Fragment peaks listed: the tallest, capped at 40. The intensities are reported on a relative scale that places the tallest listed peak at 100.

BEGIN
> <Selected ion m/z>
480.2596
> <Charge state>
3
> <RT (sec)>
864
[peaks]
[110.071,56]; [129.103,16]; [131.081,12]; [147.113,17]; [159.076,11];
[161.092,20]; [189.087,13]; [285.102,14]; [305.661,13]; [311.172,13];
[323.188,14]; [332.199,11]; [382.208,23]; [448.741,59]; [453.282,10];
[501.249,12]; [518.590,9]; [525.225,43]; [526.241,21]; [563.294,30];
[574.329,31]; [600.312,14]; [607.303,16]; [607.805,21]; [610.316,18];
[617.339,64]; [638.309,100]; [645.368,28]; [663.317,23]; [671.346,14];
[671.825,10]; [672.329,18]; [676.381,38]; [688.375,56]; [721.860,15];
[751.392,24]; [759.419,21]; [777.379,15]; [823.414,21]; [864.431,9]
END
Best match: MGHAGAIIAGGK[Carbamyl]GGAK
Estimated confidence: 40%
Could also be: other (60%)
Ions assigned: 110.071 imm(H), 129.103 y1-18, 147.113 y1, 525.225 b6, 600.312 y7-17, 610.316 a7, 617.339 y7, 638.309 b7, 671.346 y8-17, 688.375 y8, 751.392 b8

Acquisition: The specimen is from Homo sapiens. Sample details: material: colon biopsy tissue; clinical group: severe ulcerative colitis; treatment: none (no infliximab history). Digestion protease: trypsin. Which instrument and fragmentation? Orbitrap Exploris 480 and HCD.